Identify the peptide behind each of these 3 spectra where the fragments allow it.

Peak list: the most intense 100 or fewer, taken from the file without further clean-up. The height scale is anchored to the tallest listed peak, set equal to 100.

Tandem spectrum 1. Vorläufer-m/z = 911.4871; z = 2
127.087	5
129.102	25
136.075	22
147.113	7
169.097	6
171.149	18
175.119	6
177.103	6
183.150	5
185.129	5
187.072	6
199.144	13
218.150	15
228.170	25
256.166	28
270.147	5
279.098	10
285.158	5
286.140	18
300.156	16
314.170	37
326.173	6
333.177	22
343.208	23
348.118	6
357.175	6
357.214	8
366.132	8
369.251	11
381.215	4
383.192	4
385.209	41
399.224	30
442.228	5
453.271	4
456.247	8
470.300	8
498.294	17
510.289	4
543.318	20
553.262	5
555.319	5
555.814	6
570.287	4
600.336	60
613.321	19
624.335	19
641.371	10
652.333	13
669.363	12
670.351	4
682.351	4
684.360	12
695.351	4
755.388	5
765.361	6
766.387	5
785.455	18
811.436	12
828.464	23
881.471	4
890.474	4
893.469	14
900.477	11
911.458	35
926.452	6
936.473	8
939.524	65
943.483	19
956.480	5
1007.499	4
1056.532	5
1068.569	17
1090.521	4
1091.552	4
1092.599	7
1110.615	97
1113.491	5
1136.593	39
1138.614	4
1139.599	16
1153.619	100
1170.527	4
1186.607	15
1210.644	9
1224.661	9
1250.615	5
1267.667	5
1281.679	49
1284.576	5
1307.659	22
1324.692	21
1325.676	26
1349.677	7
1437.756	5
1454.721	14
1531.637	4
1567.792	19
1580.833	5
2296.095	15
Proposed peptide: VVDALGNPIDGK(+43.01)GPIDAK - highly likely, 90%
Monoisotopic mass: 1820.9632 Da
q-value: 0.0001
Order not fixed by the main ion series: P8-I9, G11-K12, P14-I15
Explained peaks: 147.113 = y1, 218.150 = y2, 333.177 = y3, 543.318 = y5, 600.336 = y6, 828.464 = y8, 943.483 = y9, 1153.619 = y11, 1267.667 = y12, 1324.692 = y13, 1437.756 = y14, 199.144 = b2, 314.170 = b3, 385.209 = b4, 498.294 = b5, 555.319 = b6, 669.363 = b7, 129.102 = y1-H2O, 811.436 = y8-NH3, 926.452 = y9-NH3, 1136.593 = y11-NH3, 1307.659 = y13-NH3, 652.333 = b7-NH3, 171.149 = a2, 357.214 = a4, 470.300 = a5, 285.158 = int(LGN), 286.140 = int(VDA), 300.156 = int(DAL), 326.173 = int(PID), 357.175 = int(DALG), 383.192 = int(PIDG), 399.224 = int(VDAL)

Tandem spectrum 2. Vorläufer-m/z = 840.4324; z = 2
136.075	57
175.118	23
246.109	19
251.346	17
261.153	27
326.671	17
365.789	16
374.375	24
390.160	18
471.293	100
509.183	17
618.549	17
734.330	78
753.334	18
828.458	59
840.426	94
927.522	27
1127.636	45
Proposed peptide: (+57.02)-STGSYSLVTQQPLGGK - less likely, 35%
Explained peaks: 261.153 = y3, 471.293 = y5, 828.458 = y8, 927.522 = y9, 1127.636 = y11, 246.109 = b2, 390.160 = b4, 753.334 = b7, 840.426 = precursor 2+, 136.075 = immonium Y

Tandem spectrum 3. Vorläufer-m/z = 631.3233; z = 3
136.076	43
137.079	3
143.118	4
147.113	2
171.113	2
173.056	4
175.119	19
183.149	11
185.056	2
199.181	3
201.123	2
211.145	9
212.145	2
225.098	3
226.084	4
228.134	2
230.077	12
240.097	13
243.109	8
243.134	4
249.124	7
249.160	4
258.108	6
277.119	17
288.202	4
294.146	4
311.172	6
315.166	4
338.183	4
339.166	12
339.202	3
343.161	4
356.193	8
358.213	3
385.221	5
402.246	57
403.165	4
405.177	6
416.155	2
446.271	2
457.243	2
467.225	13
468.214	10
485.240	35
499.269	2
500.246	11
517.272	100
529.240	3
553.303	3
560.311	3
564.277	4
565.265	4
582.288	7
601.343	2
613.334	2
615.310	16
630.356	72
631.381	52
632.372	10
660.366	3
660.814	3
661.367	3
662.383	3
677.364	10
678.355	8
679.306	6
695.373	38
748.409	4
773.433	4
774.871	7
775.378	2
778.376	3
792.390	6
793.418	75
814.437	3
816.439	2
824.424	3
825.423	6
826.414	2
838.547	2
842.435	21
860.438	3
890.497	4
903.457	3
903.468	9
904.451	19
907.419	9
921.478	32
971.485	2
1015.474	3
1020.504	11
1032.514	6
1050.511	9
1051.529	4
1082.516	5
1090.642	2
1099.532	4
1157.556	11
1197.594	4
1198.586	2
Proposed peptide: QNLEPLFEQYIN(+0.98)NLR - almost certain, 99%
Monoisotopic mass: 1890.9476 Da
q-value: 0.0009
Order not fixed by the main ion series: Q1-N2, Y10-I11
Explained peaks: 175.119 = y1, 288.202 = y2, 402.246 = y3, 517.272 = y4, 793.418 = y6, 921.478 = y7, 1050.511 = y8, 1197.594 = y9, 825.423 = y13 2+, 243.109 = b2, 356.193 = b3, 485.240 = b4, 582.288 = b5, 695.373 = b6, 842.435 = b7, 971.485 = b8, 1099.532 = b9, 385.221 = y3-NH3, 500.246 = y4-NH3, 613.334 = y5-NH3, 904.451 = y7-NH3, 1032.514 = y8-H2O, 225.098 = b2-H2O, 226.084 = b2-NH3, 338.183 = b3-H2O, 339.166 = b3-NH3, 467.225 = b4-H2O, 468.214 = b4-NH3, 564.277 = b5-H2O, 565.265 = b5-NH3, 677.364 = b6-H2O, 678.355 = b6-NH3, 824.424 = b7-H2O, 1082.516 = b9-NH3, 457.243 = a4, 183.149 = int(PL-CO), 211.145 = int(PL), 228.134 = int(NL), 230.077 = int(N(+0.98)N), 240.097 = int(EQ-H2O), 243.134 = int(LE), 249.124 = int(FE-CO), 258.108 = int(EQ), 277.119 = int(FE), 343.161 = int(IN(+0.98)N), 358.213 = int(PLF), 405.177 = int(FEQ), 615.310 = int(PLFEQ), 778.376 = int(PLFEQY), 136.076 = immonium Y, 137.079 = immonium Y 13C, 212.145 = int(PL) 13C

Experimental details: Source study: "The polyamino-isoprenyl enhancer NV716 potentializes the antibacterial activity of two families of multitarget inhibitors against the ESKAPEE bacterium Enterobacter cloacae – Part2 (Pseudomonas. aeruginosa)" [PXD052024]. Species: Pseudomonas aeruginosa BWHPSA046. Protease used: trypsin. Note that the instrument was Q Exactive Plus. Charge deconvolution was applied to those fragments whose charge was readable.